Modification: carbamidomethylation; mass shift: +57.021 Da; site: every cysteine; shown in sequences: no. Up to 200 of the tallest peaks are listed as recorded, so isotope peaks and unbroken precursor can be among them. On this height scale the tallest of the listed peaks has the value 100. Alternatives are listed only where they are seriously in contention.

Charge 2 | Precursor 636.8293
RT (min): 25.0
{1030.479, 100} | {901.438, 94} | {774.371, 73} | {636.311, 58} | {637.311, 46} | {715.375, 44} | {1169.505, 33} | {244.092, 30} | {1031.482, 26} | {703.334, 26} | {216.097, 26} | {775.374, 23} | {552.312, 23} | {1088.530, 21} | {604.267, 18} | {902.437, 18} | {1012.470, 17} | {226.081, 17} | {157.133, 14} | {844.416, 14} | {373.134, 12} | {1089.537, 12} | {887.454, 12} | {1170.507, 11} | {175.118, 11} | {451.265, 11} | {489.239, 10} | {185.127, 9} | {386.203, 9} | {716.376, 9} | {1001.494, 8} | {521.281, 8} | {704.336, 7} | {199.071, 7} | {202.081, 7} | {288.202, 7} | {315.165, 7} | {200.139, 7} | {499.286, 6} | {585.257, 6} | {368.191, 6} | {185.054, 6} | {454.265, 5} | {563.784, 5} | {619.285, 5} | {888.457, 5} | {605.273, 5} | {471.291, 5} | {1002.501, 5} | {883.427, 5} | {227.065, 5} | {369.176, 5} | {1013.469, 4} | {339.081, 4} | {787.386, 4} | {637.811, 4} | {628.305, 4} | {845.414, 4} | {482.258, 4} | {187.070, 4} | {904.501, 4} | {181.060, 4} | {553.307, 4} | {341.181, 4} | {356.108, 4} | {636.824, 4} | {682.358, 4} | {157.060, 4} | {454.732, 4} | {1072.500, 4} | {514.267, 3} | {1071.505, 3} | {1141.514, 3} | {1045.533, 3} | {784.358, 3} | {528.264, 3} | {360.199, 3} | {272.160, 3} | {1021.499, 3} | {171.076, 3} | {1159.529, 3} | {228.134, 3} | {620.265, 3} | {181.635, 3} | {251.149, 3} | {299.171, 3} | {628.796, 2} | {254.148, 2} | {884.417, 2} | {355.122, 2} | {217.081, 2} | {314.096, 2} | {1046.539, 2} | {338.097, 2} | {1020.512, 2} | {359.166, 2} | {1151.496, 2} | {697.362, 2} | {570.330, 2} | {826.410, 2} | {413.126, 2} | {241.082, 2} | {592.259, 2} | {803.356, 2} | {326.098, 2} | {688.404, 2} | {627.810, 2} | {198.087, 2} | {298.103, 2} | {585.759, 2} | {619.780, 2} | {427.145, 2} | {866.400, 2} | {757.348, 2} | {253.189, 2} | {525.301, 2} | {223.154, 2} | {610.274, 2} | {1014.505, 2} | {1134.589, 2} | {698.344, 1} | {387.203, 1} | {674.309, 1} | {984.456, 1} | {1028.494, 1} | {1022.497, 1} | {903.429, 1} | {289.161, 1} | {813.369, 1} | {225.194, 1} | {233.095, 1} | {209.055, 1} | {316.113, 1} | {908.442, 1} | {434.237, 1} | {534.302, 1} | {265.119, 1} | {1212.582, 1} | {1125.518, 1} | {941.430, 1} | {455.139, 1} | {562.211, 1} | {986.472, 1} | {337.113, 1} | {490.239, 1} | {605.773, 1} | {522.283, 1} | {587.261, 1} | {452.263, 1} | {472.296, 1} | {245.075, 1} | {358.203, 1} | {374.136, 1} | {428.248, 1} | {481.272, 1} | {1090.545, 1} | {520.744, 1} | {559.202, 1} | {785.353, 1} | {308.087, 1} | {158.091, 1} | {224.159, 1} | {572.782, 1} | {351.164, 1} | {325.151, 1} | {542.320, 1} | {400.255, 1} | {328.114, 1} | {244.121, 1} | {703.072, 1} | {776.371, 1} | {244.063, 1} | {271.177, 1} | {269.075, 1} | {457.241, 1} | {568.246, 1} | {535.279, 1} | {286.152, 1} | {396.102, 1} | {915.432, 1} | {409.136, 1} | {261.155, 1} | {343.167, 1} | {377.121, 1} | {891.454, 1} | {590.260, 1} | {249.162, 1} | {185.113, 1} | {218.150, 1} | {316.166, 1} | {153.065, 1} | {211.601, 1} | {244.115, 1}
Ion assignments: 157.133 is a2, 158.091 is y1-NH3, 175.118 is y1, 185.127 is b2, 254.148 is b3-H2O, 272.160 is b3, 289.161 is y2, 298.103 is int. DEA-H2O, 299.171 is int. NIA, 315.165 is int. LSN, 316.113 is int. DEA, 316.166 is int. LSN isotope, 360.199 is y3, 368.191 is b4-H2O, 369.176 is b4-NH3, 386.203 is b4, 387.203 is b4 isotope, 428.248 is int. LSNI, 471.291 is a5, 472.296 is a5 isotope, 481.272 is b5-H2O, 482.258 is b5-NH3, 489.239 is y4, 490.239 is y4 isotope, 499.286 is b5, 552.312 is b6-H2O, 604.267 is y5, 605.273 is y5 isotope, 636.824 is parent++, 703.334 is y6, 704.336 is y6 isotope, 757.348 is y7-NH3, 774.371 is y7, 775.374 is y7 isotope, 776.371 is y7 2nd isotope, 887.454 is y8, 888.457 is y8 isotope, 1001.494 is y9, 1002.501 is y9 isotope, 1071.505 is y10-NH3, 1072.500 is y10-NH3 isotope, 1088.530 is y10, 1089.537 is y10 isotope, 1090.545 is y10 2nd isotope
Candidates:
1. ALSNIAVDEANR (prob. 99%)
Mods: none | Molecular formula: C52H89N17O20 | Calculated mass: 1271.6470 Da | Precursor mass error: -2.3 ppm | Share of listed intensity explained: 29% | Backbone bonds with an ion: 10 of 11 | Source protein: Vacuolar protein 8 (VAC8, P39968) | Protein positions: 231-242 | Protein's organism: Saccharomyces cerevisiae

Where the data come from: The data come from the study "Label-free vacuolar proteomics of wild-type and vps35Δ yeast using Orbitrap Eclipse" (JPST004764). The sample originates from Saccharomyces cerevisiae. The study asks which proteins, especially retromer cargoes, accumulate in the vacuole when the retromer subunit Vps35 is missing. Vacuoles were isolated from wild-type and vps35 deletion budding yeast grown to stationary phase and compared by label-free proteomics. Recorded for this sample: strain: BY4741; material: isolated vacuoles; genotype: vps35 deletion; time: stationary phase. Proteolysis was carried out with trypsin. For these measurements the instrument was Orbitrap Eclipse and fragmentation was done by HCD.